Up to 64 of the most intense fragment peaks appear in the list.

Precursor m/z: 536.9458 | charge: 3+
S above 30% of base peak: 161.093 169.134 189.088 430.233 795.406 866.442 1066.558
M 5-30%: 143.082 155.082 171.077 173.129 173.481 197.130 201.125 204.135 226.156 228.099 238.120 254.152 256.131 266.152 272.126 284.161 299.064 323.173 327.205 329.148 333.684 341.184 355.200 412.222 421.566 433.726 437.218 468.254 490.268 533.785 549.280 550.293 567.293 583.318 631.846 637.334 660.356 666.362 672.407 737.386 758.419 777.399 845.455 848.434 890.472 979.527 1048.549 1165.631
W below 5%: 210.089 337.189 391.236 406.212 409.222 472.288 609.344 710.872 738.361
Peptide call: TSTGPVSIAEVHPEGK [near certain]
Modifications: none
Formula: C69H113N19O25
Precursor mass error: +0.0 ppm
Explained intensity: 80%
Bond coverage: 12 of 15
Protein match: Uncharacterized protein (MEDL_48358, A0A8S3TQ41)
Species: Mytilus edulis
Residues whose order the peaks leave open: T1-S2, P13-E14, G15-K16
Interpreted peaks: {"y8": 866.442, "y4": 430.233, "y10": 1066.558, "a2": 161.093, "internal PV-CO": 169.134, "b2": 189.088, "y7": 795.406, "y5": 567.293, "y9": 979.527, "y2": 204.135, "y6": 666.362, "y10++": 533.785, "internal SI-CO": 173.129, "y12++": 631.846, "b2-H2O": 171.077, "internal GP": 155.082, "internal PV": 197.130, "y5-H2O": 549.280, "internal PVS": 284.161, "y13++": 660.356, "y11": 1165.631, "internal AEVH": 437.218, "internal GPV": 254.152, "y8++": 433.726, "internal TGP": 256.131, "b4-H2O": 329.148, "y11++": 583.318, "internal PVS-H2O": 266.152, "y6++": 333.684, "b3-H2O": 272.126, "y7-H2O": 777.399, "y4-H2O": 412.222, "internal TGP-H2O": 238.120, "y9++": 490.268, "internal TGPV": 355.200, "internal SI": 201.125, "internal GPVS": 341.184, "y8-H2O": 848.434, "y10-H2O": 1048.549}

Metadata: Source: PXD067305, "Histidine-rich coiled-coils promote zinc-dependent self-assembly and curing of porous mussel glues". Sample: Mytilus edulis. Proteins were digested with trypsin. Mass spectrometer: Orbitrap Fusion.